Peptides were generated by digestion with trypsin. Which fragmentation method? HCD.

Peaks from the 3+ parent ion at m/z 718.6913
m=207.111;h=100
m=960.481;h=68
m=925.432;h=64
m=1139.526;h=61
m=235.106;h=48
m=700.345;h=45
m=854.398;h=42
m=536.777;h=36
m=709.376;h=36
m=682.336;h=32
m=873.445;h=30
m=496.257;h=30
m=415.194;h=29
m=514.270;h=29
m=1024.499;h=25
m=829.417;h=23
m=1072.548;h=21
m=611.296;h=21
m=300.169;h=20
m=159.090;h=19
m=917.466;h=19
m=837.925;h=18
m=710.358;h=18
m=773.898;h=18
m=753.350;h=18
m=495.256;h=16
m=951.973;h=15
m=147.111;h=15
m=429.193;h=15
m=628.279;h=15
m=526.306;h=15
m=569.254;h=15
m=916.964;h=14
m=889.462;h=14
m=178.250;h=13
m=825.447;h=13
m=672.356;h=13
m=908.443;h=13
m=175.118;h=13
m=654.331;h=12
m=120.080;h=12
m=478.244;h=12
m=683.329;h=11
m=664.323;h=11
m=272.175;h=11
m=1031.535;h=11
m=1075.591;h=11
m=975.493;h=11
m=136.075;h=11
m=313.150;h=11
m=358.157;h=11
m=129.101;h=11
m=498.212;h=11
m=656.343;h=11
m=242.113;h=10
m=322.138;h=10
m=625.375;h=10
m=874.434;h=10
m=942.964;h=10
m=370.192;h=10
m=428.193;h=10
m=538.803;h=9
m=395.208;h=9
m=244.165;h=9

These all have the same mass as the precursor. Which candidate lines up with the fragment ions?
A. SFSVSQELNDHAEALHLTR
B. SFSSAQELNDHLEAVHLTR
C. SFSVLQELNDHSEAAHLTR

Answer: B
The number of matched b and y ions is 6 for A, 13 for B and 7 for C.

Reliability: 99%
Annotated peaks: 175.118 -> y1; 526.306 -> y4; 625.375 -> y5; 825.447 -> y7; 1075.591 -> y9; 709.376 -> y12++; 773.898 -> y13++; 837.925 -> y14++; 873.445 -> y15++; 916.964 -> y16++; 960.481 -> y17++; 235.106 -> b2; 322.138 -> b3; 829.417 -> y14-NH3++; 908.443 -> y16-NH3++; 207.111 -> a2; 120.080 -> imm F; 917.466 -> y16++ 13C